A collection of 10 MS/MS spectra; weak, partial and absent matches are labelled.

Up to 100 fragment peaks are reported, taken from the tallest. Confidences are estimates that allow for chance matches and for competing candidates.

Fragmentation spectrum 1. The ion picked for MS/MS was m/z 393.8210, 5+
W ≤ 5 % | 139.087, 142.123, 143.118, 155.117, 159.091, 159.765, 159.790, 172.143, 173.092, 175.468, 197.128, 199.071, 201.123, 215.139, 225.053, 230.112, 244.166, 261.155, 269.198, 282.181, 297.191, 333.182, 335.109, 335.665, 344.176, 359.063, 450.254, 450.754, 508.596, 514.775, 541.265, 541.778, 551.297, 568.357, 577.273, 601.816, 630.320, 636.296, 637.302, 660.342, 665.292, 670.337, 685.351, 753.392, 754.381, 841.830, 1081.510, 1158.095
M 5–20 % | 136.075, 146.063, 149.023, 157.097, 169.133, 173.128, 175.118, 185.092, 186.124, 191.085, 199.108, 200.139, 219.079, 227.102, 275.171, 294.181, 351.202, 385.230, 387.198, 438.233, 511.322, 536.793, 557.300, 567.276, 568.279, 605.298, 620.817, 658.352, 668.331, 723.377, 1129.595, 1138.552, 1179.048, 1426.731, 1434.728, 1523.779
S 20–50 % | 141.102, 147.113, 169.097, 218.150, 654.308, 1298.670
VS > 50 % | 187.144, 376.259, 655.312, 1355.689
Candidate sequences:
1. VTIKPAPETEK(+57.02)RPQDAK (40%)
2. VTIKPAPETEKRPQD(+57.02)AK (20%)
Observed mass: 1964.069 Da
Annotated peaks for the first candidate: [(147.113, "y1 +K"), (218.150, "y2 +A"), (450.254, "y7++"), (514.775, "y8++ +E"), (1129.595, "y9 +T"), (1355.689, "y11 +PE"), (1426.731, "y12 +A"), (1523.779, "y13 +P"), (508.596, "y13+++"), (551.297, "y14+++ +K"), (201.123, "b2 +VT"), (200.139, "y2-H2O"), (541.265, "y5-NH3"), (620.817, "y10-H2O++"), (753.392, "y13-H2O++"), (173.128, "a2"), (297.191, "int(KPA)"), (450.754, "y7++ isotope")]

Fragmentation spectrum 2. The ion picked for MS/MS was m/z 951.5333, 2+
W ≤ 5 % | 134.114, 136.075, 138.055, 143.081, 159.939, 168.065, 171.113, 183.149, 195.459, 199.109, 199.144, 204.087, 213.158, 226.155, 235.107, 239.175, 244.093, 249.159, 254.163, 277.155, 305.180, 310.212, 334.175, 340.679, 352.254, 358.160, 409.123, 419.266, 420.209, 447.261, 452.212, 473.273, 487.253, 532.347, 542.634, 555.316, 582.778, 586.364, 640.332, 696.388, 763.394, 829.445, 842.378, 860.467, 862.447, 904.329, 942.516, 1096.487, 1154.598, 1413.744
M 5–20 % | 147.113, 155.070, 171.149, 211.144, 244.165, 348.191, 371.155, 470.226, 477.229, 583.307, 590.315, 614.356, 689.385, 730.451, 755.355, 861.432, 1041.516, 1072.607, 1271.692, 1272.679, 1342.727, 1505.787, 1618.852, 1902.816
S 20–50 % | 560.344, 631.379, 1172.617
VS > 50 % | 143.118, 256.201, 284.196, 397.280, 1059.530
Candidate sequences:
1. (+57.02)-LLIYAVLPTGDVIGDSAK (90%)
Formula: C87H144N20O27; Share of listed intensity explained: 85%; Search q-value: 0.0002; From protein: Alpha-2-macroglobulin (A2M, P01023); Species: Homo sapiens; Observed mass: 1901.052 Da; Order not shown by the fragments: P8-T9, G10-D11, S16-A17
Annotated peaks: [(147.113, "y1 +K"), (305.180, "y3 +SA"), (420.209, "y4 +D"), (477.229, "y5 +G"), (590.315, "y6 +I"), (689.385, "y7 +V"), (861.432, "y9 +GD"), (1059.530, "y11 +PT"), (1172.617, "y12 +L"), (1271.692, "y13 +V"), (1342.727, "y14 +A"), (1505.787, "y15 +Y"), (1618.852, "y16 +I"), (171.113, "b1 +(+57.02)-L"), (284.196, "b2 +L"), (397.280, "b3 +I"), (560.344, "b4 +Y"), (631.379, "b5 +A"), (730.451, "b6 +V"), (1041.516, "y11-H2O"), (1154.598, "y12-H2O"), (143.118, "a1"), (256.201, "a2"), (532.347, "a4"), (942.516, "precursor-H2O++"), (183.149, "int(LP-CO)"), (199.109, "int(PT)"), (211.144, "int(LP)"), (213.158, "int(VL)"), (235.107, "int(YA)"), (249.159, "int(IY-CO)"), (277.155, "int(IY)"), (310.212, "int(VLP)"), (334.175, "int(YAV)"), (348.191, "int(IYA)"), (371.155, "int(PTGD)"), (447.261, "int(IYAV)"), (470.226, "int(PTGDV)"), (583.307, "int(PTGDVI)"), (136.075, "imm. Y")]

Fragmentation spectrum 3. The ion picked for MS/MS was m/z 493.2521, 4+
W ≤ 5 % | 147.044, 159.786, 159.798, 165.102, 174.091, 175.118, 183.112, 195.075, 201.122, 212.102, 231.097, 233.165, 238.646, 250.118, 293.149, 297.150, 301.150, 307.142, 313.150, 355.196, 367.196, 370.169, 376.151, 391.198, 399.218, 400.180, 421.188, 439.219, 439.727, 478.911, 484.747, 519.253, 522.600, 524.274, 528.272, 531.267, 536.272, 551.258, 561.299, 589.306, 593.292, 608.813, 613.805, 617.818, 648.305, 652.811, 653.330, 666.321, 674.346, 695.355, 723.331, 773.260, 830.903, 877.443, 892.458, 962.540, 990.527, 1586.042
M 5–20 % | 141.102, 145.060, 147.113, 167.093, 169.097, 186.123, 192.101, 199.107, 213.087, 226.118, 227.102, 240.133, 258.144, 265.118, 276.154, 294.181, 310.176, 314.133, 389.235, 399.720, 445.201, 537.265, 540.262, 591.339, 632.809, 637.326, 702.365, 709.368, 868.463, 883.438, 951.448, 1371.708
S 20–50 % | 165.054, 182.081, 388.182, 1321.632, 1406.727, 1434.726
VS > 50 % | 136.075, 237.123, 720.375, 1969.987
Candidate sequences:
1. SGKDPNH(+57.02)FRPAGLPEKY (60%)
Observed mass: 1968.979 Da
Annotated peaks: [(182.081, "y1 +Y"), (310.176, "y2 +K"), (439.219, "y3 +E"), (536.272, "y4 +P"), (1371.708, "y11"), (528.272, "y13+++ +PN"), (145.060, "b2 +SG"), (388.182, "b4 +KD"), (632.809, "b11++"), (1321.632, "b12 +G"), (1434.726, "b13 +L"), (478.911, "b13+++"), (830.903, "b15++ +PE"), (293.149, "y2-NH3"), (519.253, "y4-NH3"), (370.169, "b4-H2O"), (540.262, "b9-NH3++"), (652.811, "b12-NH3++"), (1406.727, "a13"), (1969.987, "precursor"), (226.118, "int(PAG)"), (301.150, "int(GKD)"), (355.196, "int(PEK)"), (136.075, "imm. Y")]

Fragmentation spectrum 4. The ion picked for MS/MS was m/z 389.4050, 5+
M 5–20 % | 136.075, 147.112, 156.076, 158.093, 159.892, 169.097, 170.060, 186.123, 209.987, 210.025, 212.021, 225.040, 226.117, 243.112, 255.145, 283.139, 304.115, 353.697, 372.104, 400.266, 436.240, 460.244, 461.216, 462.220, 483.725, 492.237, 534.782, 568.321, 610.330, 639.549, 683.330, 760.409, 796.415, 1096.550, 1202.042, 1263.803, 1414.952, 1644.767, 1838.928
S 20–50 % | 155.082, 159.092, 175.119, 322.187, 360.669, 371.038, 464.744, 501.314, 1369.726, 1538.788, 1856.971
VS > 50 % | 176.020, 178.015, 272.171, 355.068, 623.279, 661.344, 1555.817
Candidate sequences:
1. SN(+0.98)GKWDRPQIVC(+57.02)TKPR (90%)
Formula: C83H135N27O25S; Share of listed intensity explained: 37%; From protein: Neurocan core protein (NCAN, O14594); Species: Homo sapiens; Observed mass: 1941.989 Da; Order not shown by the fragments: S1-K4, D6-I10
Annotated peaks: [(175.119, "y1 +R"), (272.171, "y2 +P"), (400.266, "y3 +K"), (501.314, "y4 +T"), (661.344, "y5 +C(+57.02)"), (760.409, "y6 +V"), (1369.726, "y11"), (1555.817, "y12 +W"), (158.093, "y1-NH3"), (255.145, "y2-NH3"), (1538.788, "y12-NH3"), (1838.928, "y15-NH3"), (159.092, "imm. W")]

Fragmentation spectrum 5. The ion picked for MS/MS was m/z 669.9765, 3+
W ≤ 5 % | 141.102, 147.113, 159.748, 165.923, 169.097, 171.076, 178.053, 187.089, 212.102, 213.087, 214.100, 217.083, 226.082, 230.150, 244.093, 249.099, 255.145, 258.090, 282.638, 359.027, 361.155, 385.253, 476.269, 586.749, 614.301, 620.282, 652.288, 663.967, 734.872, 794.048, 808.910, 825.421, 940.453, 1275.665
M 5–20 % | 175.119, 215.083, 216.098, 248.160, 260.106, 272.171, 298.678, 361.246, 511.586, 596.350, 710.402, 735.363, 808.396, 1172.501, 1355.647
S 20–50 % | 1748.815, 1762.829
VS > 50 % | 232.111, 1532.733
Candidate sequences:
1. C(+57.02)VTDPC(+57.02)QADTIRN(+0.98)DITK (85%)
2. C(+57.02)VTDPC(+57.02)Q(+0.98)ADTIRNDITK (10%)
Formula: C80H134N24O32S2; Share of listed intensity explained: 56%; From protein: Protein kinase C-binding protein NELL2 (NELL2, Q99435); Species: Homo sapiens; Observed mass: 2006.908 Da; Order not shown by the fragments: C1-V2, P5-C6, Q7-N13
Annotated peaks for the first candidate: [(147.113, "y1 +K"), (248.160, "y2 +T"), (361.246, "y3 +I"), (476.269, "y4 +D"), (1275.665, "y11"), (1532.733, "y13 +PC(+57.02)"), (1748.815, "y15 +TD"), (260.106, "b2 +C(+57.02)V"), (361.155, "b3 +T"), (230.150, "y2-H2O"), (232.111, "a2"), (663.967, "precursor-H2O+++"), (213.087, "int(DP)"), (217.083, "int(TD)"), (258.090, "int(PC(+57.02))")]

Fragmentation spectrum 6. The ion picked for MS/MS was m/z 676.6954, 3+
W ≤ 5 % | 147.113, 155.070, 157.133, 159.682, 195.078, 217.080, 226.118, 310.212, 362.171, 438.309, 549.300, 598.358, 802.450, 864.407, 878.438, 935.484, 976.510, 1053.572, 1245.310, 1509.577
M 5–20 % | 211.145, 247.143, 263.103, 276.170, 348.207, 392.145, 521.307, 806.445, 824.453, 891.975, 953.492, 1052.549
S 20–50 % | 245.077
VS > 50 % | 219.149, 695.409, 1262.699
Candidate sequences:
1. VFDEFKPLVEEPQN(-17.03)LIK (45%)
2. VFDEFKPLVEEPQ(-17.03)NLIK (30%)
Observed mass: 2027.064 Da
Annotated peaks for the first candidate: [(147.113, "y1 +K"), (598.358, "y5"), (695.409, "y6 +P"), (348.207, "y6++"), (824.453, "y7 +E"), (953.492, "y8 +E"), (1052.549, "y9 +V"), (1262.699, "y11 +PL"), (247.143, "b2 +VF"), (362.171, "b3 +D"), (976.510, "b8"), (806.445, "y7-H2O"), (935.484, "y8-H2O"), (219.149, "a2"), (211.145, "int(PL)"), (217.080, "int(DE-CO)"), (226.118, "int(PQ)"), (245.077, "int(DE)"), (263.103, "int(FD)"), (276.170, "int(FK)"), (310.212, "int(PLV)"), (392.145, "int(FDE)"), (438.309, "int(KPLV)"), (549.300, "int(PQN(-17.03)LI)")]

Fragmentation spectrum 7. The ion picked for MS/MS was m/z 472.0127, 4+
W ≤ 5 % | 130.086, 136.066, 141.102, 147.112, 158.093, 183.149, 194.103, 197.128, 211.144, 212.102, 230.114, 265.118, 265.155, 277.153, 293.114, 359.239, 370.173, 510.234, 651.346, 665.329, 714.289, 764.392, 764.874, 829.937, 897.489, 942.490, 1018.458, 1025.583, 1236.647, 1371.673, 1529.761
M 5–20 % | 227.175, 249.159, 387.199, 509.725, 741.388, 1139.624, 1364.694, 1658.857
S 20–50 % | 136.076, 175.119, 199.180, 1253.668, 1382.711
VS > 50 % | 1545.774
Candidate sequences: no reliable match
Observed mass: 1884.022 Da

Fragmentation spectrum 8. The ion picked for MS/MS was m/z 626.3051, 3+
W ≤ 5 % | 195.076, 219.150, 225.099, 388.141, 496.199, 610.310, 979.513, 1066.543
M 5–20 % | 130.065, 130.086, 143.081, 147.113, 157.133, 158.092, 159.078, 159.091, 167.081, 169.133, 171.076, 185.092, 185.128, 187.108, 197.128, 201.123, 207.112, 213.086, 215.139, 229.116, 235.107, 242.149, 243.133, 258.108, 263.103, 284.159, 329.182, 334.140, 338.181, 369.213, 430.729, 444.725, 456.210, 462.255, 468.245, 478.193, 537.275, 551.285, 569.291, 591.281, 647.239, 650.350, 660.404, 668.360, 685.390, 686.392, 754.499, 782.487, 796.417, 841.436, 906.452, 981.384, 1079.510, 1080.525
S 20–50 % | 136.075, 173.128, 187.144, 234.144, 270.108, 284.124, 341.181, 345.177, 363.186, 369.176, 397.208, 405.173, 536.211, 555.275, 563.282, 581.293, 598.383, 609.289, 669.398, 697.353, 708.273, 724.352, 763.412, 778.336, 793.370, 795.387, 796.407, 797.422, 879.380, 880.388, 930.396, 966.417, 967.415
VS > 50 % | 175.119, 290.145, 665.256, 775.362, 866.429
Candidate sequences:
1. VPGDVSLQ(+0.98)LSTLEMDDR as its M+1 isotope (85%)
2. VPGDVSLQLSTLEMDDR as its M+2 isotope (5%)
Formula: C78H130N20O31S; Share of listed intensity explained: 35%; From protein: V-set and immunoglobulin domain-containing protein 4 (VSIG4, Q9Y279); Species: Homo sapiens; Observed mass: 1875.893 Da (M+1 peak); Order not shown by the fragments: V1-P2, G3-D4
Annotated peaks for the first candidate: [(175.119, "y1 +R"), (290.145, "y2 +D"), (405.173, "y3 +D"), (536.211, "y4 +M"), (665.256, "y5 +E"), (778.336, "y6 +L"), (879.380, "y7 +T"), (966.417, "y8 +S"), (1079.510, "y9 +L"), (197.128, "b2 +VP"), (369.176, "b4 +GD"), (468.245, "b5 +V"), (555.275, "b6 +S"), (668.360, "b7 +L"), (158.092, "y1-NH3"), (388.141, "y3-NH3"), (647.239, "y5-H2O"), (650.350, "b7-H2O"), (979.513, "b10-H2O"), (169.133, "a2"), (341.181, "a4"), (270.108, "int(PGD)"), (456.210, "int(PGDVS)"), (569.291, "int(PGDVSL)"), (880.388, "y7 isotope"), (967.415, "y8 isotope")]

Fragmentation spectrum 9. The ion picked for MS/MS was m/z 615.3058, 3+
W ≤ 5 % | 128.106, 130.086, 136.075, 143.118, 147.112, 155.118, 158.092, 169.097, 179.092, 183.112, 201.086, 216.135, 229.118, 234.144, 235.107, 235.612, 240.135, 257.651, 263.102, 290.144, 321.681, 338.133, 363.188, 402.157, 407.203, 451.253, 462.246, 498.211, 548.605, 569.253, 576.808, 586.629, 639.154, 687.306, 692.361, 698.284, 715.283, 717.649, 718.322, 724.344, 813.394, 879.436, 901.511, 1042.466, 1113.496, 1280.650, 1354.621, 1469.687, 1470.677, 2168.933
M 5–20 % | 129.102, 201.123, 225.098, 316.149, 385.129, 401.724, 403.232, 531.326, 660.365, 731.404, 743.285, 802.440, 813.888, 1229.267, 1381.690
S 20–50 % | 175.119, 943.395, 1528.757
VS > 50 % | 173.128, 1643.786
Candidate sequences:
1. SLDFTELDVAAEKIDR, carrying a sodium ion in place of a proton (+21.982 Da) at an undetermined site (90%)
From protein: Angiotensinogen (AGT, P01019); Species: Homo sapiens; Observed mass: 1842.896 Da
Annotated peaks: [(175.119, "y1 +R"), (290.144, "y2 +D"), (403.232, "y3 +I"), (531.326, "y4 +K"), (660.365, "y5 +E"), (731.404, "y6 +A"), (802.440, "y7 +A"), (401.724, "y7++"), (901.511, "y8 +V"), (451.253, "y8++"), (1280.650, "y11 +E(+21.98)LD"), (1381.690, "y12 +T"), (1528.757, "y13 +F"), (1643.786, "y14 +D"), (201.123, "b2 +SL"), (316.149, "b3 +D"), (715.283, "b6 +FTE(+21.98)"), (943.395, "b8 +LD"), (1042.466, "b9 +V"), (1113.496, "b10 +A"), (158.092, "y1-NH3"), (257.651, "y4-NH3++"), (321.681, "y5-H2O++"), (813.394, "y14-H2O++"), (813.888, "y14-NH3++"), (183.112, "b2-H2O"), (173.128, "a2"), (201.086, "int(AE)"), (229.118, "int(LD)"), (235.107, "int(DF-CO)"), (263.102, "int(DF)")]

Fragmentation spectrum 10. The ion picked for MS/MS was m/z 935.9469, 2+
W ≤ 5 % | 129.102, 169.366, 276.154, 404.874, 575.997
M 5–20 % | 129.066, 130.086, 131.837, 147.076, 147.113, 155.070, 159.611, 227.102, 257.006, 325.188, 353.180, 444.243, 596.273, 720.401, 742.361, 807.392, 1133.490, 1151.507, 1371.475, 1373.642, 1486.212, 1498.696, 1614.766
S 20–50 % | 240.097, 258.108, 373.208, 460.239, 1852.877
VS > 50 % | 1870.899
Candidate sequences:
1. EQLQDMGLVDLFSPEK + a sodium ion in place of a proton (+21.982 Da) (site open) (40%)
Observed mass: 1869.879 Da
Annotated peaks: [(147.113, "y1 +K"), (276.154, "y2 +E"), (373.208, "y3 +P"), (460.239, "y4 +S"), (720.401, "y6 +LF"), (807.392, "y14++"), (258.108, "b2 +EQ"), (1151.507, "b10"), (1498.696, "b13 +LFS"), (129.102, "y1-H2O"), (130.086, "y1-NH3"), (240.097, "b2-H2O"), (353.180, "b3-H2O"), (1133.490, "b10-H2O"), (227.102, "int(PE)")]

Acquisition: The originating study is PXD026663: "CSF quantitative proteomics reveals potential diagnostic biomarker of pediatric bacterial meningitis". Taxon: Homo sapiens. Cleaved with trypsin. Recorded on Q Exactive. Peaks come from MaxQuant's processed lists, in which most multiply charged fragments are given as 1+.